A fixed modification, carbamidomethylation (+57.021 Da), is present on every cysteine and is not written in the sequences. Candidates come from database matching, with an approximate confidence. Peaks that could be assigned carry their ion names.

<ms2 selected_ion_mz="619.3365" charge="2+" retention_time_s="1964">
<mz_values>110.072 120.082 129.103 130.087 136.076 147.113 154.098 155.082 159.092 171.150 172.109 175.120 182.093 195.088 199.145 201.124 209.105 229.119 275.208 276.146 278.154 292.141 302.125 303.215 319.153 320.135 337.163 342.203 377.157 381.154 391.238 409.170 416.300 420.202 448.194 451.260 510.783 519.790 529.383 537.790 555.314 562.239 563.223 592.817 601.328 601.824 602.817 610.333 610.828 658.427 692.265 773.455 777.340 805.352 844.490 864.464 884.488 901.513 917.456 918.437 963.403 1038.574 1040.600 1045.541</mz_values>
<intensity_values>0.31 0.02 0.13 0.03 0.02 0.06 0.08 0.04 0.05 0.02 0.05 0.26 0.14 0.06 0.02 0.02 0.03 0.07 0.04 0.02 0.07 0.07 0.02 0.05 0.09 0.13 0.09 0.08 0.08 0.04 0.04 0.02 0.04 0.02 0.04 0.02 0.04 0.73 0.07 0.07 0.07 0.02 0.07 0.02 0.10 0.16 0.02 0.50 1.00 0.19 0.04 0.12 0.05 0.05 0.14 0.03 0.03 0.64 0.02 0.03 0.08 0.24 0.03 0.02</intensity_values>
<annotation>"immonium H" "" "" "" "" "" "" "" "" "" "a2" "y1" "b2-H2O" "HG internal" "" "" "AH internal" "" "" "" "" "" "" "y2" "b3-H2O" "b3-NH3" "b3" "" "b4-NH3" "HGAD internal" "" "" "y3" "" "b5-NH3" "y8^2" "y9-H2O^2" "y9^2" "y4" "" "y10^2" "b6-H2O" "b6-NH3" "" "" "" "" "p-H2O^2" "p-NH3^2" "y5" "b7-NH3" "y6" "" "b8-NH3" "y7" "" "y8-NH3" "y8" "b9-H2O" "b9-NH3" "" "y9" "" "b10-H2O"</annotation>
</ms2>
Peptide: QAHGADELLKR
Confidence in the match: 0.99
Formula: C52H88N18O17; Monoisotopic mass: 1236.6575 Da; Cleavages seen: 10 of 10; From protein: Actin-related protein 2/3 complex subunit 2 (ARPC2, O15144); Position in protein: 68-78; Organism: Homo sapiens; Residues the ladder does not order: none

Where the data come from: Material from Homo sapiens was analysed. Acquired with HCD fragmentation.